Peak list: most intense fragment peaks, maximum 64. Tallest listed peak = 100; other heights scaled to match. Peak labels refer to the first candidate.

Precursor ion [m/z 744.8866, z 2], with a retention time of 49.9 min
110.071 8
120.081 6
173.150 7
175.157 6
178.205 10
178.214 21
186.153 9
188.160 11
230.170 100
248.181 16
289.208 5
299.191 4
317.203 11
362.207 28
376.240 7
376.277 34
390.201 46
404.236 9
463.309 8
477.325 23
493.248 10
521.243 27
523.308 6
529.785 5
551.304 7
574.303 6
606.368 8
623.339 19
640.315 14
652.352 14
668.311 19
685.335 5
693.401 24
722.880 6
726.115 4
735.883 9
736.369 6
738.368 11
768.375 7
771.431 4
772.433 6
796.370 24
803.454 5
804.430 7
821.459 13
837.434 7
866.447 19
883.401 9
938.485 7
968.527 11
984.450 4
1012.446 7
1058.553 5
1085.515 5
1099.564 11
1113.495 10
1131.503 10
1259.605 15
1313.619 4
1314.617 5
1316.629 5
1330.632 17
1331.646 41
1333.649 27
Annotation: 376.277: y1, 477.325: y2, 606.368: y3, 693.401: y4, 821.459: y5, 968.527: y6, 1099.564: y7, 390.201: b1, 521.243: b2, 668.311: b3, 796.370: b4, 883.401: b5, 1012.446: b6, 1113.495: b7, 803.454: y5-H2O, 804.430: y5-NH3, 362.207: a1, 493.248: a2, 640.315: a3, 768.375: a4, 984.450: a6, 735.883: prec-H2O^2, 736.369: prec-NH3^2, 120.081: imm F, 230.170: tag ion
Proposed sequence: (+229.16)-C(+57.02)MFQSETK(+229.16) (confident)
Chemical formula: C58[13C]8H107N13[15N]2O19S2; Monoisotopic mass: 1487.7518 Da; Precursor mass error: +4.6 ppm; Intensity explained: 54%; Protein match: Serotransferrin (TF, A0ABI7XZV6); Organism: Felis catus; Observed mass: 1487.759 Da; Peptide ends: one end was not made by the enzyme; Residues the ladder does not order: none

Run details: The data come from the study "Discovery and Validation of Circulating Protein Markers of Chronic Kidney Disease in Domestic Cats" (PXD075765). Species: Felis catus. Cleavage enzyme: trypsin. The instrument was Orbitrap Fusion Lumos.